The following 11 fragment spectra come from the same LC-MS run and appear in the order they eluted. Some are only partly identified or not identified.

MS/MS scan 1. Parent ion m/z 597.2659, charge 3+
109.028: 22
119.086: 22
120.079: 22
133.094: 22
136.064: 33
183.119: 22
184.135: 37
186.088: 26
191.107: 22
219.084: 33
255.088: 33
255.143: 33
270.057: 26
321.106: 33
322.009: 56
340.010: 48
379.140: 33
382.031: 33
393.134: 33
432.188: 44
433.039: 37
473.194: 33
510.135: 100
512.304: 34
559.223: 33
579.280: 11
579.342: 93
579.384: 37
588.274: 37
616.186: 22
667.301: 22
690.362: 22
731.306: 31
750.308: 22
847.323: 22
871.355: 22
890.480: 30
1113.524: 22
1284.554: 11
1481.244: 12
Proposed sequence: unknown

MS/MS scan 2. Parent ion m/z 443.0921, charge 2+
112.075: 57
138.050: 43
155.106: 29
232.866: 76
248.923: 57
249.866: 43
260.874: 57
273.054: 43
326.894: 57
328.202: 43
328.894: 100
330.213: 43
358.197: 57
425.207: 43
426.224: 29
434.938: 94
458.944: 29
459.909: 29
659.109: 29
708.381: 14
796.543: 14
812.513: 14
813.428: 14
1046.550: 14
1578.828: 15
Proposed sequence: not identified

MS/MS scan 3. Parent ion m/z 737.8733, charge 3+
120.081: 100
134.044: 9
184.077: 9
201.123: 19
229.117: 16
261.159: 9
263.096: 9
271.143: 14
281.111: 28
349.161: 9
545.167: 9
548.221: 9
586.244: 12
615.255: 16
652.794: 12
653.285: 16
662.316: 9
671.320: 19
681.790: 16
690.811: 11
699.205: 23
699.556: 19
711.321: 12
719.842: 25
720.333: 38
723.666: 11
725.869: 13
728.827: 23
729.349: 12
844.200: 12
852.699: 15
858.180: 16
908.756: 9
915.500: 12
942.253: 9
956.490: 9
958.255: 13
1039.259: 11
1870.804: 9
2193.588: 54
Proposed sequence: none found

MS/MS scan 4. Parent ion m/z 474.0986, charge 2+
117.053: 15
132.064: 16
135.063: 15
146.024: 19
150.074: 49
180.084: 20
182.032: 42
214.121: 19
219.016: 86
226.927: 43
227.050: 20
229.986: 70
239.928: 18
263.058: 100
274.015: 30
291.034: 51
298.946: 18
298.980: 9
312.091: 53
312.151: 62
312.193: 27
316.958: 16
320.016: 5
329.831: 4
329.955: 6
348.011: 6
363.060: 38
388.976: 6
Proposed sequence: unassigned

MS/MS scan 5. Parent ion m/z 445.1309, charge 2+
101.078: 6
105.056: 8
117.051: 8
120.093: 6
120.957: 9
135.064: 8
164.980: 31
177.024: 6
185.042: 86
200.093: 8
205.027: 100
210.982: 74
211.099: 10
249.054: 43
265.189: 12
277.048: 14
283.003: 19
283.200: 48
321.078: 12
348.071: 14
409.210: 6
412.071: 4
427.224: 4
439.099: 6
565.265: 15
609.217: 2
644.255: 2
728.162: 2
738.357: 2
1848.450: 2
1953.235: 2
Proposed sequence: no peptide assigned

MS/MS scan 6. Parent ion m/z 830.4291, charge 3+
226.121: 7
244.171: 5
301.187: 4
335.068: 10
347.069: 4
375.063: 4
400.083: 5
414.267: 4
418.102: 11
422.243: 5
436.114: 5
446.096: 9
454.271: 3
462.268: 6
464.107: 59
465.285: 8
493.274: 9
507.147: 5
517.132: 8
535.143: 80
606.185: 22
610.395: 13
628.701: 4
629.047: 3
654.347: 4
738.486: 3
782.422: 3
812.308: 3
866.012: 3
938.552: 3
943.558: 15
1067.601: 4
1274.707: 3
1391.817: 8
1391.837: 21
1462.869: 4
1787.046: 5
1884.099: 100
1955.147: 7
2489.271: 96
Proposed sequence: unidentified

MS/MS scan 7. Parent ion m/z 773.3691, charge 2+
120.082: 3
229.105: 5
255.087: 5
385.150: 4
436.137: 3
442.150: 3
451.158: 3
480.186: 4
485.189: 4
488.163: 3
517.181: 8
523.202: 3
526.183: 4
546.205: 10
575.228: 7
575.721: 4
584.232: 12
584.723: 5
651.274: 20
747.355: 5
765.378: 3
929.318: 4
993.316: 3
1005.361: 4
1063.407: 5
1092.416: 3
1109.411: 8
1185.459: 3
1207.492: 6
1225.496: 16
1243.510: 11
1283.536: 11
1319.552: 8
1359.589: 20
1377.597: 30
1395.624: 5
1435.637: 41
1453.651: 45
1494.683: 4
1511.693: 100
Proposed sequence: no confident match

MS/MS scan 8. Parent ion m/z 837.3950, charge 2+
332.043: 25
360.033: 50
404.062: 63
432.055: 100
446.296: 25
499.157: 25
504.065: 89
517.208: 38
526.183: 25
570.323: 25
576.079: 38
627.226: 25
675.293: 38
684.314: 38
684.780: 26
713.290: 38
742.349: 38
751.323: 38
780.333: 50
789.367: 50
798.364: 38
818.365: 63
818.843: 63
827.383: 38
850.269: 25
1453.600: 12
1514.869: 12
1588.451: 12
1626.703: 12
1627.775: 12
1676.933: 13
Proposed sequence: unknown

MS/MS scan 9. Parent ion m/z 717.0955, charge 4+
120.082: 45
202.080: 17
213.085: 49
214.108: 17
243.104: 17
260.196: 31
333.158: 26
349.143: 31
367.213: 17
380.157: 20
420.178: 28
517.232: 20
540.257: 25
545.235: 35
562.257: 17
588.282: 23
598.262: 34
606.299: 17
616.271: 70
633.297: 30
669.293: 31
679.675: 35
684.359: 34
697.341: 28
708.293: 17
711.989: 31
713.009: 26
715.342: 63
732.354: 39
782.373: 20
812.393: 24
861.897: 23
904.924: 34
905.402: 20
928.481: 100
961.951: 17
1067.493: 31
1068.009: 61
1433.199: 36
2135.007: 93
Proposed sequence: GGVSNFAVPDLS[Phospho]GTNGQGAKPFSHAEIK
Estimated confidence: low, 55%
Runners-up: GGVSNFAVPDLSGT[Phospho]NGQGAKPFSHAEIK - very low, 35%
Localization is not certain.
Annotated peaks for the first candidate: F immonium = 120.08, internal SN = 202.08, internal PD = 213.09, y2+ = 260.20, b6-NH3+ = 545.24, b6+ = 562.26, b7-NH3+ = 616.27, b7+ = 633.30, internal PFSHAE = 669.29, y6+ = 684.36, y20+++ = 711.99, b8-NH3+ = 715.34, b8+ = 732.35, b9-NH3+ = 812.39, y17++ = 904.92, y8+ = 928.48, y20++ = 1067.49

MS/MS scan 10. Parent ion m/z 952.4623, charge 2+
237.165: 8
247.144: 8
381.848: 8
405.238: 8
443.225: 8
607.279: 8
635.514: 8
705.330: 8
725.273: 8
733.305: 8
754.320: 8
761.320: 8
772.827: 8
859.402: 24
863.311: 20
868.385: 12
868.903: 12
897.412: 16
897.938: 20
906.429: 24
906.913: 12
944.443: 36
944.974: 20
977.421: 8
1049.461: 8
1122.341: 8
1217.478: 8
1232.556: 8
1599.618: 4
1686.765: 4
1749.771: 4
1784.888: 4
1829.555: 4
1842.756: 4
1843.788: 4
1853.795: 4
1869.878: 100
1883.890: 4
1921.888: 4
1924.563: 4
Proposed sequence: no peptide assigned

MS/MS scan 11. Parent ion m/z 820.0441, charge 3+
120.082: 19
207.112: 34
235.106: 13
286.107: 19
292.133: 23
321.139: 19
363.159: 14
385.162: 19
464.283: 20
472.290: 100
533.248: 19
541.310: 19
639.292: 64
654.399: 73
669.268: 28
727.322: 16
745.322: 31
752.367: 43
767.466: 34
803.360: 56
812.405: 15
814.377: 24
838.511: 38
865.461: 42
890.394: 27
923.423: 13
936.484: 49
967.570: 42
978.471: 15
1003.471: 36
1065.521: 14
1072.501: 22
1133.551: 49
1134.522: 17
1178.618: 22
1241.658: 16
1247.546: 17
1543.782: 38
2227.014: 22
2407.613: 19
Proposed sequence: no peptide assigned

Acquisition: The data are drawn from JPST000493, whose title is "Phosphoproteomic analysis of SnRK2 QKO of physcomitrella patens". The study looks for phosphoproteins that act downstream of SnRK2 protein kinases in abscisic acid (ABA) signalling in the moss Physcomitrella patens. Phosphoproteomes of a SnRK2 quadruple knockout mutant were measured by label-free LC-MS/MS, presumably alongside wild type. Conditions of this sample: organism: Physcomitrella patens. Protein cleavage by trypsin. Acquisition was done on TripleTOF 5600.